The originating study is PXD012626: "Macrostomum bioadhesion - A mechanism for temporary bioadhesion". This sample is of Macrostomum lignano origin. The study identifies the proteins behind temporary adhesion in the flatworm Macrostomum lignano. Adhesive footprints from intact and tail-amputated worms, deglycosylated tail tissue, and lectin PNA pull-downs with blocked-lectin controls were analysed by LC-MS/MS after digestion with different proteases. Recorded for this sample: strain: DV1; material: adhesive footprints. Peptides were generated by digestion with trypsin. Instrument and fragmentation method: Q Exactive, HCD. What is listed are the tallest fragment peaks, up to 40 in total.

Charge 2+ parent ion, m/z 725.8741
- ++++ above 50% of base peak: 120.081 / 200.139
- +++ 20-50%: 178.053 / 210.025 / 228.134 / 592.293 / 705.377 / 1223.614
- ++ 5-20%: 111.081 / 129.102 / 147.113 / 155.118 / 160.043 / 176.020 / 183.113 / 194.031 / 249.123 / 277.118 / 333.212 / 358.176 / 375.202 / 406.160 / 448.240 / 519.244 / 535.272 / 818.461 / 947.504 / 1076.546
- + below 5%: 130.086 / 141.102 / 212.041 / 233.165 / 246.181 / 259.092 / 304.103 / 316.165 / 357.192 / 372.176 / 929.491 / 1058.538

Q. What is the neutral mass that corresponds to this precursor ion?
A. It comes to 1449.734 Da, via (m/z − 1.00728) × 2.

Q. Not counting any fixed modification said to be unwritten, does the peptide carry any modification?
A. No, none.

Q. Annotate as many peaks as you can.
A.
- y1 +K, 147.113
- y2 +V, 246.181
- y3 +S, 333.212
- y4 +D, 448.240
- y5 +S, 535.272
- y6 +G, 592.293
- y7 +I, 705.377
- y8 +L, 818.461
- y9 +E, 947.504
- y10 +E, 1076.546
- y11 +F, 1223.614
- b2 +NL, 228.134
- b3 +F, 375.202
- y1-H2O, 129.102
- y1-NH3, 130.086
- y9-H2O, 929.491
- y10-H2O, 1058.538
- b3-H2O, 357.192
- b3-NH3, 358.176
- a2, 200.139
- internal FE-CO, 249.123
- internal EE, 259.092
- internal FE, 277.118
- internal EEL, 372.176
- internal FEE, 406.160
- internal LFEE, 519.244
- immonium F, 120.081

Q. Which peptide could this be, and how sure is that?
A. NLFEELIGSDSVK, probability 99%